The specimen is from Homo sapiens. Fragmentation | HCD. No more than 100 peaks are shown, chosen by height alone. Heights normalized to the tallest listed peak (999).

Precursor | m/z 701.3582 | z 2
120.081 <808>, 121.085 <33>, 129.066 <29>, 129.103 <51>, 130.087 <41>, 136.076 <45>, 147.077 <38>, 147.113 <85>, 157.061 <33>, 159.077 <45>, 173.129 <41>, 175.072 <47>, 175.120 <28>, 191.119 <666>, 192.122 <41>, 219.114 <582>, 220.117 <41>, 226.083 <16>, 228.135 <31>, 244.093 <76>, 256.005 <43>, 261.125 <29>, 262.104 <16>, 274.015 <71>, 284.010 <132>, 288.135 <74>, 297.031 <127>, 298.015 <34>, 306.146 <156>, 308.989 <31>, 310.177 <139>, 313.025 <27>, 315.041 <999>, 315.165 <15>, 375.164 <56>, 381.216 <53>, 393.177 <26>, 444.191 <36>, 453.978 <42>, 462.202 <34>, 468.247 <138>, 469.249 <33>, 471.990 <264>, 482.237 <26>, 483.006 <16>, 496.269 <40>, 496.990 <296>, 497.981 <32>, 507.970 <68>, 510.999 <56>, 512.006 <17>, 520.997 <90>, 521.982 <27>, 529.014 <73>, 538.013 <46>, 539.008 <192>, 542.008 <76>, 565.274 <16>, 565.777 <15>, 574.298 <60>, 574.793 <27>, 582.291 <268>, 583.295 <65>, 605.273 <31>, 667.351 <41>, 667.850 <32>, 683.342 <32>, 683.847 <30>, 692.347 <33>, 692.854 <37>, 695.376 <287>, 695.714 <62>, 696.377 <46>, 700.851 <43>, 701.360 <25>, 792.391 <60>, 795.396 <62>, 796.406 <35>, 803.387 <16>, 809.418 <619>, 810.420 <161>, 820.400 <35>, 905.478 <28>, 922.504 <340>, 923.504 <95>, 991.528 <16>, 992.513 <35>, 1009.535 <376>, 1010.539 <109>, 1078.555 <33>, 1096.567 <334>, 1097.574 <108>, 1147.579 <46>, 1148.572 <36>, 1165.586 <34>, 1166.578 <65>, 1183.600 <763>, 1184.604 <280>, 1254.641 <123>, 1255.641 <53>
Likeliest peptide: FASSSLNLNSAYK [near certain, 99%]
Modifications: none
Formula: C62H96N16O21
Explained intensity: 69%
Backbone bonds with an ion: 12 of 12
Protein match: Nocturnin (NOCT, Q9UK39)
Organism: Homo sapiens
Measured neutral mass: 1400.702 Da
Order not shown by the fragments: none
Ion assignments:
  147.113 y1
  310.177 y2
  381.216 y3
  468.247 y4
  582.291 y5
  695.376 y6
  809.418 y7
  922.504 y8
  1009.535 y9
  1096.567 y10
  1183.600 y11
  1254.641 y12
  219.114 b2
  306.146 b3
  393.177 b4
  129.103 y1-H2O
  130.087 y1-NH3
  792.391 y7-NH3
  905.478 y8-NH3
  991.528 y9-H2O
  992.513 y9-NH3
  496.269 y9-H2O++
  1078.555 y10-H2O
  1165.586 y11-H2O
  1166.578 y11-NH3
  288.135 b3-H2O
  375.164 b4-H2O
  462.202 b5-H2O
  191.119 a2
  692.347 p-H2O++
  701.360 p++
  147.077 internal-SS-CO
  157.061 internal-SS-H2O
  159.077 internal-AS
  175.072 internal-SS
  228.135 internal-LN
  244.093 internal-SSS-H2O
  262.104 internal-SSS
  315.165 internal-SLN
  120.081 imm(F)
  136.076 imm(Y)
  121.085 imm(F) 13C
  192.122 a2 13C
  220.117 b2 13C
  469.249 y4 13C
  583.295 y5 13C
  692.854 p-H2O++ 13C
  696.377 y6 13C
  810.420 y7 13C
  923.504 y8 13C
  1010.539 y9 13C
  1097.574 y10 13C
  1184.604 y11 13C
  1255.641 y12 13C